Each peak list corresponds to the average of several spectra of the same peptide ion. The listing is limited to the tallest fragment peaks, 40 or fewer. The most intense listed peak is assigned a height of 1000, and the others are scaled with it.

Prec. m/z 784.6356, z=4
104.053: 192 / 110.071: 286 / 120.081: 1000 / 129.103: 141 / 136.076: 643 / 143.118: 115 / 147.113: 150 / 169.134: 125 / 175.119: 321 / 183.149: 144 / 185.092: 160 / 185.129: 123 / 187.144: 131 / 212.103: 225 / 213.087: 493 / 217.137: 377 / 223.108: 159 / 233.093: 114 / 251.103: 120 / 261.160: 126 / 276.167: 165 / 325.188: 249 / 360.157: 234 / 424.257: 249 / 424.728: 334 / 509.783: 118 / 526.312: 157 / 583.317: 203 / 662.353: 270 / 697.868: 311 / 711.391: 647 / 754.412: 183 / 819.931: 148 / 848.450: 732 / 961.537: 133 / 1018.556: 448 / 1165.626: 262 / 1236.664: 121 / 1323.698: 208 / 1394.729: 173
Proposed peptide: YSETTLTDNPDFLMLASAFGIHGQHITR
Match confidence: 0.99
PTMs: none; Formula: C139H211N37O44S; Taxon: Escherichia coli
Labelled peaks: 104.05 (M immonium), 110.07 (H immonium), 120.08 (F immonium), 136.08 (Y immonium), 175.12 (y1), 185.09 (PD-CO internal), 185.13 (LA internal), 212.10 (NP internal), 213.09 (PD internal), 223.11 (a2), 233.09 (b2-H2O), 251.10 (b2), 261.16 (FL internal), 276.17 (y2), 360.16 (PDF internal), 424.73 (y7(2+)), 509.78 (y9(2+)), 526.31 (y4), 583.32 (y10(2+)), 662.35 (y12(2+)), 697.87 (y13(2+)), 711.39 (y6), 754.41 (y14(2+)), 819.93 (y15(2+)), 848.45 (y7), 961.54 (y8), 1018.56 (y9), 1165.63 (y10), 1236.66 (y11), 1323.70 (y12), 1394.73 (y13)

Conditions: The material is from Escherichia coli. Peptide fragmentation: HCD.